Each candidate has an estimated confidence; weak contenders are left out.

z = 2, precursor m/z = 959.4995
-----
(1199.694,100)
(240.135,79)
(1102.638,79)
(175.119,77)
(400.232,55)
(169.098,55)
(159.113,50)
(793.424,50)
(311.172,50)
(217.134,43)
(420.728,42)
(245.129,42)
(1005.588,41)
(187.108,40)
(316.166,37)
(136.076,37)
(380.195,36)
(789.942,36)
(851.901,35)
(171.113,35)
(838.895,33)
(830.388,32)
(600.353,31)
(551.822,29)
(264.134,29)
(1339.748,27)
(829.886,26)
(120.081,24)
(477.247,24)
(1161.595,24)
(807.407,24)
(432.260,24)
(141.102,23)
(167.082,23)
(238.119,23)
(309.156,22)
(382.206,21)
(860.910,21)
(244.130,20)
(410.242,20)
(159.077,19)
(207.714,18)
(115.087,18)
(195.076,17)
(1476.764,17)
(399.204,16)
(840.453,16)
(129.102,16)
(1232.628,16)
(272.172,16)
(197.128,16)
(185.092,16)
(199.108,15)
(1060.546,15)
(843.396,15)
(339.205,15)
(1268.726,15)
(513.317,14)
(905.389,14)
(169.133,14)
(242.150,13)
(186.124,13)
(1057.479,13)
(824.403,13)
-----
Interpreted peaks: {"y1 +R": 175.119, "y3 +PQ": 400.232, "y4 +L": 513.317, "y9": 1005.588, "y10 +P": 1102.638, "y10(2+)": 551.822, "y11 +P": 1199.694, "y11(2+)": 600.353, "b2 +VA": 171.113, "b3 +A": 242.150, "b4 +P": 339.205, "b5 +A": 410.242, "y12-H3PO4": 1268.726, "y13-H3PO4": 1339.748, "y16-H3PO4(2+)": 789.942, "int. AAP": 240.135, "int. AAPA": 311.172}
Rank 1: VAAPAAAS[Phospho]PPPGPLQLPQR
Probability correct: 0.99
Next best: none in contention
Chemical formula: C83H137N24O26P
From protein: DUF3835 domain-containing protein (NCU02589, Q7SG31)
Protein positions: 513-531
Organism: Neurospora crassa

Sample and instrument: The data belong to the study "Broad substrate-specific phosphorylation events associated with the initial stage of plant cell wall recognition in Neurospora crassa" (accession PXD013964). The sample was taken from Neurospora crassa. The sample: strain: FGSC 2489; genotype: wild type; medium: Vogel's salts, pre-grown on 2% sucrose; treatment: D-galacturonic acid + L-rhamnose; dose: 1 mM each; time: 2 minute; extract: IMAC phosphopeptide enrichment. The protease used was trypsin. The data come from Q Exactive.